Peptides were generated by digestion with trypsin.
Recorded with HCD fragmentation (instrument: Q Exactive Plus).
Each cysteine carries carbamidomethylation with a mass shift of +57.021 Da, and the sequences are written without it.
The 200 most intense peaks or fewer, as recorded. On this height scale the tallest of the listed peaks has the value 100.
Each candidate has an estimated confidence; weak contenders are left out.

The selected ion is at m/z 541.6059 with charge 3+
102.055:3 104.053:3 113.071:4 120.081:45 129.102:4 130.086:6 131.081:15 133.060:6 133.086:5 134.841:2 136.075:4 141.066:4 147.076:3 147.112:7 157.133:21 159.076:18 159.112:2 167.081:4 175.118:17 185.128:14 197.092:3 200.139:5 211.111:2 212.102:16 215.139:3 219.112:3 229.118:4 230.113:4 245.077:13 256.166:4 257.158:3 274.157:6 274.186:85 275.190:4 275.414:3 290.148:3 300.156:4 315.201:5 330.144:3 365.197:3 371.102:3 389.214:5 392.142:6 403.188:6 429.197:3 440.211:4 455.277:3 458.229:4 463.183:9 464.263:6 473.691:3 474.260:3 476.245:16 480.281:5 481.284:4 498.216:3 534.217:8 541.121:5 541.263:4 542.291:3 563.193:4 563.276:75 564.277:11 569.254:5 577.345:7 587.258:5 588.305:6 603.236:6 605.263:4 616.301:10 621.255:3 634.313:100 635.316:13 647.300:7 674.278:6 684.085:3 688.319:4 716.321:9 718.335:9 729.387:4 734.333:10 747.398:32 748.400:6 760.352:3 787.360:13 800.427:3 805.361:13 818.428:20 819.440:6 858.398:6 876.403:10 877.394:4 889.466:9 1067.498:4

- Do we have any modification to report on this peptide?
  No modification to report.

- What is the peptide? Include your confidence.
  #1 ASAIDEFAALASSDVR: very strong, 99%

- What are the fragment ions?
  E immonium (102.055), F immonium (120.081), a2 (131.081), b2-H2O (141.066), internal-AI-CO (157.133), b2 (159.076), y1 (175.118), internal-AI (185.128), b3-H2O (212.102), internal-FA (219.112), internal-ID (229.118), b3 (230.113), internal-DE (245.077), internal-AAL (256.166), y2-NH3 (257.158), y2 (274.186), y2 M+1 (275.190), internal-FAA (290.148), internal-AID (300.156), y7-H2O²⁺ (365.197), y3 (389.214), internal-DEF (392.142), internal-AIDE (429.197), b5-H2O (440.211), b5 (458.229), internal-DEFA (463.183), y4 (476.245), y5 (563.276), y5 M+1 (564.277), b6-H2O (569.254), b6 (587.258), y6-H2O (616.301), y6 (634.313), y6 M+1 (635.316), b7-H2O (716.321), y7-H2O (729.387), b7 (734.333), y7 (747.398), y7 M+1 (748.400), b8-H2O (787.360), y8-H2O (800.427), b8 (805.361), y8 (818.428), b9-H2O (858.398), b9 (876.403), y9 (889.466)

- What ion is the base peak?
  The ion at m/z 634.313 is y6, corresponding to the last 6 residues (ASSDVR), charge 1+.

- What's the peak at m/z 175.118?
  The annotation at m/z 175.118 is y1, which stands for the last residue (R), charge 1+.

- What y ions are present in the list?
  y1, y2, y3, y4, y5, y6, y7, y8 and y9.